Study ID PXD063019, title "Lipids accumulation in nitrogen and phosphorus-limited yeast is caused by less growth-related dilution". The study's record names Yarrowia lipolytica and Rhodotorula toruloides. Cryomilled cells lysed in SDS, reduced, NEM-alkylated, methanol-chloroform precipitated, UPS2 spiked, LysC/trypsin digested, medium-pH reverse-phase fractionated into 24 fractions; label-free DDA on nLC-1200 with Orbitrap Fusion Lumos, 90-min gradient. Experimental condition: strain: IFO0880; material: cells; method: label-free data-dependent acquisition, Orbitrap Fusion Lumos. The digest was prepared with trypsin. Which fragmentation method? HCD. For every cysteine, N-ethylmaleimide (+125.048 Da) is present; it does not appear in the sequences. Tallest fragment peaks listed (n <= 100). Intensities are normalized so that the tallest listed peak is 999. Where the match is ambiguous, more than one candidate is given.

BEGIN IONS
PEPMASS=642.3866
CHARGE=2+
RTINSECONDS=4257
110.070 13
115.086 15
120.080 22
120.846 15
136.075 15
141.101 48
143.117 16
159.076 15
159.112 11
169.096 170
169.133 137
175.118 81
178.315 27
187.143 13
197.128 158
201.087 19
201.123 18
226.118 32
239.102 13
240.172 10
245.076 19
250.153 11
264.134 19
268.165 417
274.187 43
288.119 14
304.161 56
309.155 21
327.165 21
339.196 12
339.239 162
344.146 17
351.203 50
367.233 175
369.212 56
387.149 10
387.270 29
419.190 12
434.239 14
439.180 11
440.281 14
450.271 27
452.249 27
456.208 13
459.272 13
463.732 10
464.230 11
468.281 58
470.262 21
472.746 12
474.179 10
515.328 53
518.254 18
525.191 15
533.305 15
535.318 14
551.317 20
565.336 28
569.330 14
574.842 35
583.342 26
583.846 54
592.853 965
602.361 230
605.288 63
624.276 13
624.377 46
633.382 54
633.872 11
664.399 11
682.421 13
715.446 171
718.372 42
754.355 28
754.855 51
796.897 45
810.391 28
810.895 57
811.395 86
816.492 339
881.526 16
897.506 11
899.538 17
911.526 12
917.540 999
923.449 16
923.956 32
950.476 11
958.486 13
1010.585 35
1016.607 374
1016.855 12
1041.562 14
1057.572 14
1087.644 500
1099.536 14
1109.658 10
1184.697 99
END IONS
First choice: VPAVTTLSQLVR (confident)
PTMs: none; Chemical formula: C57H102N16O17; Precursor error: -1.7 ppm; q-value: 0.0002; Residues the ladder does not order: none
Assignments:
141.101	PA-CO internal
169.096	PA internal
169.133	a2+
175.118	y1+
197.128	b2+
201.123	VT internal
240.172	a3+
250.153	b3-H2O+
268.165	b3+
274.187	y2+
339.239	a4+
367.233	b4+
369.212	PAVT internal
387.270	y3+
450.271	b5-H2O+
459.272	y8++
468.281	b5+
470.262	PAVTT internal
515.328	y4+
535.318	y10-H2O++
551.317	b6-H2O+
569.330	b6+
583.342	PAVTTL internal
583.846	y11-H2O++
592.853	y11++
602.361	y5+
633.382	precursor-H2O++
633.872	precursor-NH3++
664.399	b7-H2O+
715.446	y6+
816.492	y7+
897.506	b9+
917.540	y8+
1010.585	b10+
1016.607	y9+
1087.644	y10+
1109.658	b11+
1184.697	y11+